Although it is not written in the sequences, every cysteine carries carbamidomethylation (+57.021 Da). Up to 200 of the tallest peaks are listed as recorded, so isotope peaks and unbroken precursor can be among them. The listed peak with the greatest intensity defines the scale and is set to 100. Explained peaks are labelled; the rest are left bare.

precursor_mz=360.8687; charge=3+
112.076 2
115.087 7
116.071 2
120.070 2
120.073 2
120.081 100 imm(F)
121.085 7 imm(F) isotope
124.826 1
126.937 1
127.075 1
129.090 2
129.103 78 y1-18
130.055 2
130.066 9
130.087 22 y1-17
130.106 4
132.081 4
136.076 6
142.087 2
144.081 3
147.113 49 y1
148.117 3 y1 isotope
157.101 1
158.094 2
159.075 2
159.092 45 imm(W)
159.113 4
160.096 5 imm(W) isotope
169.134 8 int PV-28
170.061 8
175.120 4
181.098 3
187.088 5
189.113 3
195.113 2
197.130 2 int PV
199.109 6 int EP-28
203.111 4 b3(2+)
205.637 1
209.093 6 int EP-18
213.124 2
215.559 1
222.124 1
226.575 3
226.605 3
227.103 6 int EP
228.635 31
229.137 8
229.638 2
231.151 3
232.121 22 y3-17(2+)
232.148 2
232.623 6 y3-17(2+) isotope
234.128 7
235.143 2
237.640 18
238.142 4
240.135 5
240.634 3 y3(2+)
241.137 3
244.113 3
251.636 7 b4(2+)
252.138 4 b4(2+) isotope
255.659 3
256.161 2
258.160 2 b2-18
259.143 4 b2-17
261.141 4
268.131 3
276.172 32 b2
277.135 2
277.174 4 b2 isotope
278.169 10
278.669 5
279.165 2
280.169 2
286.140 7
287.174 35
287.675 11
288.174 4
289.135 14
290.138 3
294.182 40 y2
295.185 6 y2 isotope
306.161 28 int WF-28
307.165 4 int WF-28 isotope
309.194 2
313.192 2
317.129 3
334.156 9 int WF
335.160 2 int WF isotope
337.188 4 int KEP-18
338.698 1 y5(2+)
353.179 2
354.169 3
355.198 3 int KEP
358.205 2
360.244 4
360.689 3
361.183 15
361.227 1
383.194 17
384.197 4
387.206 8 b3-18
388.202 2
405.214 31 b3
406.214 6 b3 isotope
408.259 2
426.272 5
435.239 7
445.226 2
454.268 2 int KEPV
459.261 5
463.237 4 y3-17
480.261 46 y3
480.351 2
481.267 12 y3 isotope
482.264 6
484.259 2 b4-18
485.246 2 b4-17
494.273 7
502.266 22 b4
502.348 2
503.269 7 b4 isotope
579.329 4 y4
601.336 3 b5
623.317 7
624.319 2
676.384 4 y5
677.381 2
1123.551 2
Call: FKEPVWFK
Est. probability: 0.99
Modified residues: none
Matched intensity: 63%
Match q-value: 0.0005
Protein match: Chlorophyll a-b binding protein 3, chloroplastic (LHCB3, Q9S7M0)
Residues: 124-131
Taxon: Arabidopsis thaliana
Precursor neutral mass: 1079.584 Da
Termini: one end was not made by the enzyme
Residues whose order the peaks leave open: F1-K2

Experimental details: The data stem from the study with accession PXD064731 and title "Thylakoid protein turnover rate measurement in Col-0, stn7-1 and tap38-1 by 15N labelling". Material from Arabidopsis thaliana was analysed. Recorded for this sample: strain: Col-0; genotype: wild type; treatment: 15N metabolic labelling. Digest: trypsin. MS instrument: Orbitrap Exploris 240 | fragmentation: HCD.